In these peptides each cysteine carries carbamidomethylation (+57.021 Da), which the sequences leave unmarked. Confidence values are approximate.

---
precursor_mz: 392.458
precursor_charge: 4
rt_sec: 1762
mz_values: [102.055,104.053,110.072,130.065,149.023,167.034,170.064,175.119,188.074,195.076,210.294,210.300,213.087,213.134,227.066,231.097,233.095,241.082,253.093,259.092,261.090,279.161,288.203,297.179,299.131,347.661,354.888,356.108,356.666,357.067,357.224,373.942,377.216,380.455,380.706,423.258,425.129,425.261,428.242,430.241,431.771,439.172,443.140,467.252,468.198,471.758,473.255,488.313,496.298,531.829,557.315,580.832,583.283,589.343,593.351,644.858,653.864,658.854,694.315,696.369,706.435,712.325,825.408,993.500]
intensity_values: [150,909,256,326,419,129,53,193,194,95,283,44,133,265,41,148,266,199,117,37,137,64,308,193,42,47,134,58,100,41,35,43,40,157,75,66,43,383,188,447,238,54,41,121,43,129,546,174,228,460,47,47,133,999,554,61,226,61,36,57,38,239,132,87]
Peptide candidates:
1. MEEDSIRLPAHLR (prob. 99%)
Mods: none; Elemental formula: C66H111N21O21S; Matched intensity: 58%; Protein: Transcription factor ETV6 (ETV6, P41212); Residues: 43-55; Protein's organism: Homo sapiens
Peak annotations:
102.055  immonium E
104.053  immonium M
110.072  immonium H
175.119  y1
213.134  y3^2
231.097  int EE-CO
233.095  a2
241.082  int EE-H2O
259.092  int EE
261.090  b2
288.203  y2
297.179  y5^2
354.888  y9^3
357.224  int SIR
423.258  y7-NH3^2
425.261  y3
431.771  y7^2
488.313  y8^2
496.298  y4
531.829  y9^2
580.832  y10-NH3^2
589.343  y10^2
593.351  y5
644.858  y11-H2O^2
653.864  y11^2
706.435  y6

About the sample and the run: Sample source (organism): Homo sapiens. Conditions of this sample: strain: U2OS; material: cells; extract: SUMO-modified peptides enriched; method: Q Exactive HF, fractionated; fraction: fraction 5. Proteins were digested with trypsin. The fragmentation method was HCD.